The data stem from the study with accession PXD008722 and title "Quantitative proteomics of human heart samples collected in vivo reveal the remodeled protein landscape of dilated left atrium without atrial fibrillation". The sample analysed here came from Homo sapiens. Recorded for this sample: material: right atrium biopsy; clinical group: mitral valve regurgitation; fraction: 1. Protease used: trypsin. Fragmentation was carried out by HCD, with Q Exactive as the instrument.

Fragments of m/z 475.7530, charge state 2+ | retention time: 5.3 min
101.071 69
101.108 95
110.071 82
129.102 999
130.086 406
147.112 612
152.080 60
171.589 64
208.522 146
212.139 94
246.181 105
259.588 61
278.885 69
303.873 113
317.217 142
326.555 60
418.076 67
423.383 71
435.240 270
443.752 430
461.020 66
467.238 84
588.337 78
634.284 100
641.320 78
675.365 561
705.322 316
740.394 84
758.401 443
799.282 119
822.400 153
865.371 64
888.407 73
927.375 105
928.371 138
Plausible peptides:
* KM[+15.9949]SAAEAVK (confident)
Modifications: oxidation on M2
Formula: C39H71N11O14S
Calculated mass: 949.4903 Da
Precursor mass error: +1.2 ppm
Stretches of unproven order: A4-E6
Marked peaks: 147.112 [y1], 246.181 [y2], 317.217 [y3], 588.337 [y6], 675.365 [y7], 822.400 [y8], 634.284 [b6], 705.322 [b7], 129.102 [y1-18], 130.086 [y1-17], 758.401 [y8-64], 212.139 [b2-64], 641.320 [b7-64], 740.394 [b8-64], 101.108 [a1], 443.752 [parent-64^2], 467.238 [parent-17^2]